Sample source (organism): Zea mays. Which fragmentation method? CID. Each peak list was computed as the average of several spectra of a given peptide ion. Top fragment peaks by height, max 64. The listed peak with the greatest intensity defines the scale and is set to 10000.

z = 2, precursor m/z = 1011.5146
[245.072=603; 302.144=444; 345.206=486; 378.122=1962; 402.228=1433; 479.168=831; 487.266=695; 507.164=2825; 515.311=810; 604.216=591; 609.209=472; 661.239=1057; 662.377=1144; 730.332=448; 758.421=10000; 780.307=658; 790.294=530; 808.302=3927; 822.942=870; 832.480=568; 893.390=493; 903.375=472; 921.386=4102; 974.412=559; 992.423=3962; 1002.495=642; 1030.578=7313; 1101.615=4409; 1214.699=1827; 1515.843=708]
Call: DFDEPGFLAPTGLFLGPTK (prob. 99%)
PTMs: none
Calculated monoisotopic mass: 2021.0146 Da
Bond coverage: 12 of 18
Fragment assignments:
345.206,y3
402.228,y4
515.311,y5
662.377,y6
832.480,y8
1030.578,y10
1101.615,y11
1214.699,y12
1515.843,y15
758.421,y15++
822.942,y16++
378.122,b3
507.164,b4
604.216,b5
661.239,b6
808.302,b7
921.386,b8
992.423,b9
790.294,b7-H2O
903.375,b8-H2O
974.412,b9-H2O
479.168,a4
780.307,a7
893.390,a8
1002.495,p-H2O++
245.072,internal DE
302.144,internal PGF